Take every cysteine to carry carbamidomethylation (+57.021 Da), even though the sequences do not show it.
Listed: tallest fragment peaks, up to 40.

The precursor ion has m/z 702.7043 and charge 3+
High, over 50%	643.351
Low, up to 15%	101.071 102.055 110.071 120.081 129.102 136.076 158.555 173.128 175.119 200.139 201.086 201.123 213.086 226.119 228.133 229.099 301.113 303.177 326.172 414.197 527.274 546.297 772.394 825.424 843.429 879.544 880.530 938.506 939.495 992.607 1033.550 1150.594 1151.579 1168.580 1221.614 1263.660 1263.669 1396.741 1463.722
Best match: SSGFPVHLLPDIAEPGSVAGR, very likely
Modified residues: none
Precursor error: +0.2 ppm
Explained intensity: 71%
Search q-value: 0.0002
Species: Homo sapiens
Neutral mass: 2105.091 Da
Annotation: 102.055 [imm. E]; 110.071 [imm. H]; 120.081 [imm. F]; 175.119 [y1]; 201.086 [AE internal]; 213.086 [PD internal]; 228.133 [VAG internal]; 303.177 [y3]; 326.172 [LPD internal]; 527.274 [y11-H2O²⁺]; 546.297 [y6]; 643.351 [y7]; 772.394 [y8]; 825.424 [b8]; 843.429 [y9]; 938.506 [b9]; 939.495 [y10-NH3]; 1150.594 [b11]; 1263.669 [b12]

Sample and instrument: This one is from Homo sapiens. The study identifies interaction partners of the ER protein PDZD8 and of Protrudin (ZFYVE27) to characterise an ER–late endosome membrane contact site. Endogenous proteins were immunoprecipitated from crosslinked HCT116 cells with anti-PDZD8 or anti-Protrudin antibodies, or without antibody as control, in three biological replicates each, and analysed by label-free mass spectrometry. Experimental condition: strain: HCT116; material: cells; treatment: DSP crosslinking; extract: immunoprecipitation, on-bead tryptic digest. Protein cleavage by trypsin. The instrument in this experiment was Q Exactive Plus. These are deconvoluted peaks, so an ion of higher charge, the precursor included, can appear at its 1+ m/z.